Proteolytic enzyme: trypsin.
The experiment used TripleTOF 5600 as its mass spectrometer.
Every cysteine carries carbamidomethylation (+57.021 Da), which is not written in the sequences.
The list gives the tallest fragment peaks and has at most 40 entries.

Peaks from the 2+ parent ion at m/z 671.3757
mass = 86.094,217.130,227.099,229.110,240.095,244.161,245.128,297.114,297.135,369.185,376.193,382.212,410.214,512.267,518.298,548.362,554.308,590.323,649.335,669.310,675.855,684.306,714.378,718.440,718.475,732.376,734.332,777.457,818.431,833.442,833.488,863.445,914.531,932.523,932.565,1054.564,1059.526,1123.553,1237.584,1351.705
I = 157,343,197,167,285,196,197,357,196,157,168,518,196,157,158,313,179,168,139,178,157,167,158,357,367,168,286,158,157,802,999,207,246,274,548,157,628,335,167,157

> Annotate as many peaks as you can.
86.09	imm(L/I)
240.10	b2
297.11	b3
382.21	a4
410.21	b4
548.36	y4
718.48	y6
833.49	y7
914.53	y8-H2O
932.57	y8
1054.56	b10

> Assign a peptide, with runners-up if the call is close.
[Gln->pyro-Glu]-QQGLVDGLFLLR
Confidence in the match: very strong

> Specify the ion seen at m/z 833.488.
mz=833.488; ion=y7; description=the last 7 residues (DGLFLLR), charge 1+

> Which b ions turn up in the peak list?
b2, b3, b4 and b10.